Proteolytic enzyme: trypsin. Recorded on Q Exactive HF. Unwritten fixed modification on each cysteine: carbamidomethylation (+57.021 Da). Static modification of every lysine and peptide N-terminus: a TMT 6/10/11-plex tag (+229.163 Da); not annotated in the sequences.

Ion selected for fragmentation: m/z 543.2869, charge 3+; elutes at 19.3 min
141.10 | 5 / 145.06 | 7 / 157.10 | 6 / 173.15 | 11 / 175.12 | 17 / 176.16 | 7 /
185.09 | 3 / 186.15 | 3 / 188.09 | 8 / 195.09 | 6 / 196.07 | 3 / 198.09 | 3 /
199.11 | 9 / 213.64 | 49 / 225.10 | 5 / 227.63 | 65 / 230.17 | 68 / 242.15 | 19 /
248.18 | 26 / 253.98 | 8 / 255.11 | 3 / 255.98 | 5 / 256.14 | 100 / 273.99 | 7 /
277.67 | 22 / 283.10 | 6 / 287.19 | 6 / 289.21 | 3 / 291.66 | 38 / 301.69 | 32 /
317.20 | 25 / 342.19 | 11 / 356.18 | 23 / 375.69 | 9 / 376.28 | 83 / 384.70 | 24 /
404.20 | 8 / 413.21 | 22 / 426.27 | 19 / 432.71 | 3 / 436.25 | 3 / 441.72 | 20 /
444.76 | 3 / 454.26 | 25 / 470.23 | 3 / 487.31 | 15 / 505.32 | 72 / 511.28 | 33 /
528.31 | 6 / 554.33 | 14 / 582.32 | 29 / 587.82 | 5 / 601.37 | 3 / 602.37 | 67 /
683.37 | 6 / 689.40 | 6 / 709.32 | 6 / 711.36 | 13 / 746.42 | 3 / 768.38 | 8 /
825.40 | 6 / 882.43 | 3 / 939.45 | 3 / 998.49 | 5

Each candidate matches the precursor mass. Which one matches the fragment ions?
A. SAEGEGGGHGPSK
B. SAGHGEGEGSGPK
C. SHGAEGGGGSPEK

C - SHGAEGGGGSPEK. In terms of matched b and y ions, the counts are 2 for A, 8 for B and 23 for C.

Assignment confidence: very strong
Identified fragments: 145.06 int(GS); 157.10 int(SP-CO); 185.09 int(SP); 195.09 int(HG); 227.63 b2²⁺; 230.17 tag ion; 256.14 b3²⁺; 289.21 a1; 291.66 b4²⁺; 301.69 y3²⁺; 317.20 b1; 356.18 b5²⁺; 375.69 b6-H2O²⁺; 376.28 y1; 384.70 b6²⁺; 404.20 b7-H2O²⁺; 413.21 b7²⁺; 426.27 a2; 432.71 b8-H2O²⁺; 436.25 b2-H2O; 441.72 b8²⁺; 454.26 b2; 470.23 b9²⁺; 487.31 y2-H2O; 505.32 y2; 511.28 b3; 554.33 a4; 582.32 b4; 602.37 y3; 683.37 a5; 689.40 y4; 711.36 b5; 746.42 y5; 768.38 b6; 825.40 b7; 882.43 b8; 939.45 b9